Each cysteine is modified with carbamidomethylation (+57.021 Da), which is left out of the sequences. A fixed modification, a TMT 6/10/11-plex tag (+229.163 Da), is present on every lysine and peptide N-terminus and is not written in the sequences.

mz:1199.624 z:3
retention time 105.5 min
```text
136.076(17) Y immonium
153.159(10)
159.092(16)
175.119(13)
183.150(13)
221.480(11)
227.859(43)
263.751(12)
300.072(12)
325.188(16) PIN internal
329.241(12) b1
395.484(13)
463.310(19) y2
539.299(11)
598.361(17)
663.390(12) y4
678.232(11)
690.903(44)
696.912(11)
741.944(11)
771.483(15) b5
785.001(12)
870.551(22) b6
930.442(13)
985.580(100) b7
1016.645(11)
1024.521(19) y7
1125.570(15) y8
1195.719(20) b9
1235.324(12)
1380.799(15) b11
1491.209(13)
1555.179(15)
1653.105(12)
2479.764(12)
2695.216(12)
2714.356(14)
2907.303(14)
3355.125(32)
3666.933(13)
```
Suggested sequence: VIVTEVDPINALQAAMEGYEVTTMEEASK [0.90]
Molecular formula: C151[13C]8H260N34[15N]2O53S2; Calculated monoisotopic mass: 3595.8407 Da; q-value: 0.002; Protein match: Adenosylhomocysteinase (Ahcy, Q27580); Order taken from the database: I2-E5, P8-I9, N10-A11, L12-V21, T23-E25, E26-A27, S28-K29

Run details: Material from Drosophila melanogaster was analysed. The sample: extract: iPOND streptavidin pull-down of EdU-labelled nascent chromatin; multiplexed conditions: EdU pulse and thymidine chase replicates. The protein sample was treated with trypsin for digestion. Fragmentation type: HCD.